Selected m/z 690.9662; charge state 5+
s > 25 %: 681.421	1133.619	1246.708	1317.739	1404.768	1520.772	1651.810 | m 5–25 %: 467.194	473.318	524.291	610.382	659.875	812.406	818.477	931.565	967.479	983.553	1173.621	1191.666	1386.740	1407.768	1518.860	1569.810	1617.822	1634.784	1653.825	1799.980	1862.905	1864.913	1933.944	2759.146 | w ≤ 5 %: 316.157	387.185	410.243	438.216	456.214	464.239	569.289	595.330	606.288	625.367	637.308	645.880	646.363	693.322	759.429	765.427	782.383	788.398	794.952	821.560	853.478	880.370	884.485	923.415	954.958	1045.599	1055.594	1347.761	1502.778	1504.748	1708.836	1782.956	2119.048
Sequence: KVADALTNAVAHVDDMPNALSALSDLHAHK(+57.02)LR
How sure: 65%
Could also be: KVADALTNAVAHVDDMPNALSALSDLHAH(+57.02)KLR (5%)
Localization is not certain.
Observed mass: 3449.795 Da
Interpreted peaks under the best match: 387.185 (internal-ALSD); 473.318 (y3+); 610.382 (y4+); 681.421 (y5+); 759.429 (y13++); 794.952 (y14++); 818.477 (y6+); 884.485 (b9+); 931.565 (y7+); 967.479 (b19++); 983.553 (b10+); 1133.619 (y9+); 1191.666 (b12+); 1246.708 (y10+); 1317.739 (y11+); 1404.768 (y12+); 1502.778 (b15-H2O+); 1520.772 (b15+); 1634.784 (b16-NH3+); 1651.810 (b16+); 1782.956 (y16-NH3+); 1799.980 (y16+); 1862.905 (b18+); 1933.944 (b19+)

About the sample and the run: Origin (species): Homo sapiens. The enzyme used for digestion was trypsin. Acquired on maXis.